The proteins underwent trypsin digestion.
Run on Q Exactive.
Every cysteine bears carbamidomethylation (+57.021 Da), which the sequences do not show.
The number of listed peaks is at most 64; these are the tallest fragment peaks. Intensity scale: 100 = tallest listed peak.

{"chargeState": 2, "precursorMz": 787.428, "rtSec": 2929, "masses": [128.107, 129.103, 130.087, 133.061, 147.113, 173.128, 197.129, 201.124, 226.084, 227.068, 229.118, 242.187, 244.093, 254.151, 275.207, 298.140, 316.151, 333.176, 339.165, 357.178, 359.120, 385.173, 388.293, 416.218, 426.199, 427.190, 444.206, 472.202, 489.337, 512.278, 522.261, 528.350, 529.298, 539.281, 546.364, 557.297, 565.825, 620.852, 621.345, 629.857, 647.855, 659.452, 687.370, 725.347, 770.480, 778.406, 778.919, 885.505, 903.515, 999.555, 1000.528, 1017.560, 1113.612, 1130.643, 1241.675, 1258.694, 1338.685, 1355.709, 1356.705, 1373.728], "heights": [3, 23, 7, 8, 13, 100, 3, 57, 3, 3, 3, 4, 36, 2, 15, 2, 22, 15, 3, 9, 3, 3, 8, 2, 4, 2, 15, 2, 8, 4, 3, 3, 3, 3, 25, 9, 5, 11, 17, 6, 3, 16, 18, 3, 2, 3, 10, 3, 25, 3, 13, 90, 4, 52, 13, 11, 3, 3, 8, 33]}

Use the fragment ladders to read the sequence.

A neutral mass of 1572.841 Da follows from the precursor at m/z 787.428 with charge 2+.

y series from the C-terminal end, starting value H2O + H+ (19.018):
y1 147.113: +128.095 = K
y2 275.207: +128.094 = K
y3 388.293: +113.086 = L/I
y4 489.337: +101.044 = T
y5 546.364: +57.027 = G
y6 659.452: +113.088 = L/I
y8 903.515: +244.063 = a gap, perhaps D + E
y9 1017.560: +114.045 = N
y10 1130.643: +113.083 = L/I
y11 1258.694: +128.051 = Q
y12 1373.728: +115.034 = D
MH+ minus the last y ion: 200.12 = a gap, perhaps L/I + S, or T + V

The b ladder begins at 1.007 (a proton) and is read from the N-terminus:
b2 201.124: +200.117 = a gap, perhaps L/I + S, or T + V
b3 316.151: +115.027 = D
b4 444.206: +128.055 = Q
b5 557.297: +113.091 = L/I

What the steps support is [200.117 Da]DQLN[244.063 Da]LGTLKK; they leave the rest open. Leu and Ile weigh the same, so both are written L.

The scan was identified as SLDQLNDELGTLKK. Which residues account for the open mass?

The gap of 200.117 is SL, calculated 200.116.
The gap of 244.063 is DE, calculated 244.070.
The peptide's calculated mass is 1572.836 Da.

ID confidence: secure, 99%
Fragment annotation: 129.10 y1-18, 130.09 y1-17, 147.11 y1, 173.13 a2, 201.12 b2, 229.12 internal-LD, 242.19 internal-LK, 244.09 internal-DQ, 275.21 y2, 298.14 b3-18, 316.15 b3, 357.18 internal-LDQ, 359.12 internal-NDE, 388.29 y3, 426.20 b4-18, 444.21 b4, 472.20 internal-LNDE, 489.34 y4, 528.35 y5-18, 529.30 a5, 539.28 b5-18, 546.36 y5, 557.30 b5, 565.83 y10(2+), 620.85 y11-18(2+), 621.35 y11-17(2+), 629.86 y11(2+), 659.45 y6, 687.37 y12(2+), 770.48 y7-18, 778.92 parent-17(2+), 885.51 y8-18, 903.52 y8, 999.56 y9-18, 1000.53 y9-17, 1017.56 y9, 1113.61 y10-17, 1130.64 y10, 1241.68 y11-17, 1258.69 y11, 1355.71 y12-18, 1356.71 y12-17, 1373.73 y12